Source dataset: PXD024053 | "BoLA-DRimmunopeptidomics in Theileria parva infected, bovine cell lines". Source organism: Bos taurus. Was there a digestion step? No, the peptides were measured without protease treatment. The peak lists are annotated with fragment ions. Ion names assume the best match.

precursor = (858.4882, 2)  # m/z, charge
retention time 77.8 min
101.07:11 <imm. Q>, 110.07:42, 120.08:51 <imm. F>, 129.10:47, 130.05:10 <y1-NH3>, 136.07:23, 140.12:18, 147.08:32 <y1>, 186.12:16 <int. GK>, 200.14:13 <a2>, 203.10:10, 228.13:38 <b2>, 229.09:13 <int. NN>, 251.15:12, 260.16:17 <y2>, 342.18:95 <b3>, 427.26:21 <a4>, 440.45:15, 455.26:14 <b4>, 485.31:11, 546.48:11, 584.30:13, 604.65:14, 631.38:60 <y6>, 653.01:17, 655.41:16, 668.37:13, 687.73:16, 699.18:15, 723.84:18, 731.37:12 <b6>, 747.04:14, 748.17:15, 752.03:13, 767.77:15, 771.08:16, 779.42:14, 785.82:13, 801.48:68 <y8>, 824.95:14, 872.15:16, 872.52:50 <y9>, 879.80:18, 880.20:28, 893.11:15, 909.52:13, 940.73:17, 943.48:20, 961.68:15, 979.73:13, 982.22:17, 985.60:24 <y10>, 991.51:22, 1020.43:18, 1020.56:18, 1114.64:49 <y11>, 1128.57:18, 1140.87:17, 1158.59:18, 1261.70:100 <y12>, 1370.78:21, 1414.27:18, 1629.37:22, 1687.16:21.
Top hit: INNIFELAGLGKVSLQ 0.99
Elemental formula: C78H130N20O23; Error: +0.0 ppm; Bond coverage: 10 of 15; From protein: Leucyl-cystinyl aminopeptidase (LNPEP, A0A3Q1MG97); Location: 762-777